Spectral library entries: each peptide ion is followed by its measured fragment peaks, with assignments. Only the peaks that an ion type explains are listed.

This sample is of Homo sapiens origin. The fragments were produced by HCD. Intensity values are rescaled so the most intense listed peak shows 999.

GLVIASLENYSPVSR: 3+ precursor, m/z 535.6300
(102.056,71) = E immonium
(136.076,999) = Y immonium
(143.118,283) = a2
(157.134,38) = int(IA-28)
(158.092,35) = y1-17
(169.134,46) = int(PV-28)
(171.114,203) = b2
(173.129,92) = int(SL-28)
(175.120,135) = y1
(183.114,35) = int(SL-18)
(185.129,47) = int(IA)
(185.165,154) = int(LV-28)
(197.129,67) = int(PV)
(201.124,87) = int(SL)
(213.160,115) = int(LV)
(215.140,77) = int(LE-28)
(226.083,31) = int(EN-18)
(229.640,83) = y4^2
(243.134,49) = int(LE)
(244.094,44) = int(EN)
(245.124,37) = y2-17
(254.150,86) = int(IAS-18)
(262.151,61) = y2
(270.181,163) = b3
(272.160,48) = int(IAS)
(284.161,27) = int(SPV)
(361.220,67) = y3
(371.230,32) = int(VIAS)
(440.262,25) = y4-18
(441.247,72) = y4-17
(458.273,530) = y4
(545.305,320) = y5
(708.366,119) = y6
(805.393,31) = y7-17
(822.413,144) = y7
(933.444,29) = y8-18
(934.432,34) = y8-17
(951.452,100) = y8
(1151.580,38) = y10
(1222.603,27) = y11
Probability: 0.90